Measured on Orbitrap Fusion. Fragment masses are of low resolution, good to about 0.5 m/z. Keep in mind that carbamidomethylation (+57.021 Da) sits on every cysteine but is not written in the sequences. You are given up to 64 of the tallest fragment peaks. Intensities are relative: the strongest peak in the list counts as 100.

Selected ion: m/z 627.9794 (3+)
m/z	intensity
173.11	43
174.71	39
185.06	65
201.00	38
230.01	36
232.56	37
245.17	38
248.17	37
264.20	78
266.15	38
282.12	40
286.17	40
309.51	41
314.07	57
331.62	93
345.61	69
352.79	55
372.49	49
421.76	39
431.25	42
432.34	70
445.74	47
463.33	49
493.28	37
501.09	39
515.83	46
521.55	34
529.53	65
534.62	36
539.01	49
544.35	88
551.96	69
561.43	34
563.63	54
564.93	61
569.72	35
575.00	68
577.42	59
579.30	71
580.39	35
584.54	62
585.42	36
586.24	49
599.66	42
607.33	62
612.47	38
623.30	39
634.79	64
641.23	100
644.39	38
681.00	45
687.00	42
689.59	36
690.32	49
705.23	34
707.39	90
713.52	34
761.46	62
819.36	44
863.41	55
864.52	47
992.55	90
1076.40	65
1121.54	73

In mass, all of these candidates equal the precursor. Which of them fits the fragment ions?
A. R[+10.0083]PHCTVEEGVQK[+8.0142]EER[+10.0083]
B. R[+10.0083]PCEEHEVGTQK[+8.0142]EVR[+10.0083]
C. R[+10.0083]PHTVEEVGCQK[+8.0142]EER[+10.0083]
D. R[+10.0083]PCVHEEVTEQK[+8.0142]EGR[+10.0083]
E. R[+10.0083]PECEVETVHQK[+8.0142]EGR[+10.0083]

The answer is R[+10.0083]PHCTVEEGVQK[+8.0142]EER[+10.0083], option A.

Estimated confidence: 0.99
Labelled peaks:
* 185.06 = y1
* 264.20 = b2
* 314.07 = y2
* 331.62 = b5^2 or y8^3
* 432.34 = y7^2
* 445.74 = b7^2
* 539.01 = b9^2
* 561.43 = y9^2
* 579.30 = y4
* 580.39 = y4 iso1
* 707.39 = y5
* 863.41 = y7
* 992.55 = y8
* 1076.40 = b9
* 1121.54 = y9